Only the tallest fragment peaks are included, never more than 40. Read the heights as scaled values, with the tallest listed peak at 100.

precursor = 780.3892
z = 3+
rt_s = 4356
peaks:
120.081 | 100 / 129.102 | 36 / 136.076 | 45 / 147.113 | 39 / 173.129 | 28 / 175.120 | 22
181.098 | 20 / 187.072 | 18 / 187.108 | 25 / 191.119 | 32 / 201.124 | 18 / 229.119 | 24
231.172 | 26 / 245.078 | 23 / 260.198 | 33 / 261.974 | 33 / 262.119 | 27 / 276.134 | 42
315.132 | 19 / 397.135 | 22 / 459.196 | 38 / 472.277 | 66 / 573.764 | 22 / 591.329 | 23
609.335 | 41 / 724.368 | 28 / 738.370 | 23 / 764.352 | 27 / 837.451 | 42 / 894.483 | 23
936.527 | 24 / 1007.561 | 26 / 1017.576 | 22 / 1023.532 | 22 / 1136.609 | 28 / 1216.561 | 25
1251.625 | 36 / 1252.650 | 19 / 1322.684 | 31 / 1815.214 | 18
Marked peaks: 147.113 = y1; 260.198 = y2; 472.277 = y4; 609.335 = y5; 724.368 = y6; 837.451 = y7; 936.527 = y8; 1007.561 = y9; 1136.609 = y10; 1251.625 = y11; 1322.684 = y12; 262.119 = b2; 129.102 = y1-18; 591.329 = y5-18; 459.196 = b4-18; 173.129 = internal SL-28; 187.072 = internal DA; 201.124 = internal SL; 229.119 = internal LD; 245.078 = internal DE; 276.134 = internal FQ; 315.132 = internal DAQ; 120.081 = imm(F)
Best candidate: [Carbamyl]-AFQSLLDAQADEAVLDHPDLK [0.99]
Calculated monoisotopic mass: 2338.1441 Da
Intensity explained: 65%
Source protein: COMM domain-containing protein 3 (COMMD3, Q9UBI1)
Organism: Homo sapiens
Neutral mass: 2338.146 Da
Order not fixed by the main ion series: A1-F2, Q3-Q9, P18-D19

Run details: The biological material was derived from Homo sapiens. Sample details: clinical group: histologically normal; time: adult; material: monocytes; extract: basic reversed-phase peptide fractionation; method: basic reversed-phase fractionation, LTQ Orbitrap Elite; fraction: 11. Precursors were fragmented using HCD.